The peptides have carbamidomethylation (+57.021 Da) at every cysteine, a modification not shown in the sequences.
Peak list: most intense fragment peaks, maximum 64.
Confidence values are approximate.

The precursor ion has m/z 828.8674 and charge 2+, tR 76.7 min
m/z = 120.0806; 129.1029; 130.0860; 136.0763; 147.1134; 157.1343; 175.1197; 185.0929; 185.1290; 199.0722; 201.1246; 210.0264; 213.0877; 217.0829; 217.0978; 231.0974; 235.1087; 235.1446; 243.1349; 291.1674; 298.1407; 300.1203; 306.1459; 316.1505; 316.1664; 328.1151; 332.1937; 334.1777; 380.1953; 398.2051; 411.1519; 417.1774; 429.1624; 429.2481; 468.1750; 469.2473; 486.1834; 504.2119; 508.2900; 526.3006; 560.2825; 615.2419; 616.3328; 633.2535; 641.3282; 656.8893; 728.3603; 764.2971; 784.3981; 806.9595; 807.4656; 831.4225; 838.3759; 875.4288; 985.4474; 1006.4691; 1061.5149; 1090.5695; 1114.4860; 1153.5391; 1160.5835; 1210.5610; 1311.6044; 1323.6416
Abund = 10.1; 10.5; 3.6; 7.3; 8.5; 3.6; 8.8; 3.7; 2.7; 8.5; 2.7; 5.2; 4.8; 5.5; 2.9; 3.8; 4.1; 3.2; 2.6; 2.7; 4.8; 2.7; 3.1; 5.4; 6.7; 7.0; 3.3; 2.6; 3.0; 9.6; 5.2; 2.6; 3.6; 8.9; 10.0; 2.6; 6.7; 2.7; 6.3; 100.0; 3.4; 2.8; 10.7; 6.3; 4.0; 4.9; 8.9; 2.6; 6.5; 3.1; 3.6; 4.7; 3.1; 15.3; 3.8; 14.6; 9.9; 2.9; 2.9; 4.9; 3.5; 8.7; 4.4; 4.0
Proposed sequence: ESETGFMFSDPPGQK
Reliability: 0.99
Lower-ranked matches: none
Mods: none
Molecular formula: C72H105N17O26S
Explained intensity: 62%
Cleavages seen: 12 of 14
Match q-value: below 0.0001
From protein: SLIT and NTRK-like protein 4 (SLITRK4, Q8IW52)
Residues: 704-718
Organism: Homo sapiens
Observed mass: 1655.720 Da
Order taken from the database: E1-S2, G13-Q14
Matched peaks: y5 = 526.30, y8 = 875.43, y9 = 1006.47, y1-H2O = 129.10, immonium F = 120.08, y7 = 728.36, y4 = 429.25, y11 = 1210.56, b2-H2O = 199.07, y1 = 147.11, b3-H2O = 328.12, b5-H2O = 486.18, b6-H2O = 633.25, b2 = 217.08, y10 = 1153.54, DP internal = 213.09, y12 = 1311.60, FS internal = 235.11, y6 = 641.33, ET internal = 231.10, DP-CO internal = 185.09, b4-H2O = 429.16, y1-NH3 = 130.09, y3 = 332.19, TGF internal = 306.15, PPGQ internal = 380.20, FS-H2O internal = 217.10, SDP internal = 300.12, b7-H2O = 764.30

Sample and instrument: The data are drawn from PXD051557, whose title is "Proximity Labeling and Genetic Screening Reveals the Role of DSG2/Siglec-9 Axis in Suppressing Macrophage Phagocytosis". Organism(s): Homo sapiens. Sample conditions: strain: A375 melanoma cell line; material: cells; extract: streptavidin enrichment of biotinylated proteins. The protease used was trypsin. Spectra from Q Exactive, fragmentation method HCD.